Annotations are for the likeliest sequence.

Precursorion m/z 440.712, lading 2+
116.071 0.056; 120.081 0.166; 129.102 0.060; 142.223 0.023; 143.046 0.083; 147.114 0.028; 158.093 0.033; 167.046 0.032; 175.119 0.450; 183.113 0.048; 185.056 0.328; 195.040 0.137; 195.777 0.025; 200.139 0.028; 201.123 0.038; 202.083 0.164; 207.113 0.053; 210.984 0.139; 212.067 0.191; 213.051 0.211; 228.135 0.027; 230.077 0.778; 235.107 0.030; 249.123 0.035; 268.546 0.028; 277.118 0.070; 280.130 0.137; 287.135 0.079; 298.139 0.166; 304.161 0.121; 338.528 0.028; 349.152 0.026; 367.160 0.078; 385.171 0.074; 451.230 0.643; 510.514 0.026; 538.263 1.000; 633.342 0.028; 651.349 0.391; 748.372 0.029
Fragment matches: 175.119 y1; 304.161 y2; 451.230 y3; 538.263 y4; 651.349 y5; 230.077 b2; 158.093 y1-NH3; 287.135 y2-NH3; 633.342 y5-H2O; 212.067 b2-H2O; 213.051 b2-NH3; 202.083 a2; 183.113 internal LS-H2O; 200.139 internal NL-CO; 201.123 internal LS; 207.113 internal SF-CO; 228.135 internal NL; 235.107 internal SF; 249.123 internal FE-CO; 277.118 internal FE; 120.081 immonium F
Putative peptide: DNLSFER
ID confidence: 99%
Molecular formula: C37H57N11O14
Calculated mass: 879.4086 Da
Bonds covered: 5 of 6
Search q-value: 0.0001
Species: Bacillus subtilis
Order not fixed by the main ion series: D1-N2

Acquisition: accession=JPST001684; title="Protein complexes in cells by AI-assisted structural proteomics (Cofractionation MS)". Source organism: Bacillus subtilis subsp. subtilis str. 168. The sample: strain: 168. Protease used: trypsin. Mass spectrometer used: Q Exactive.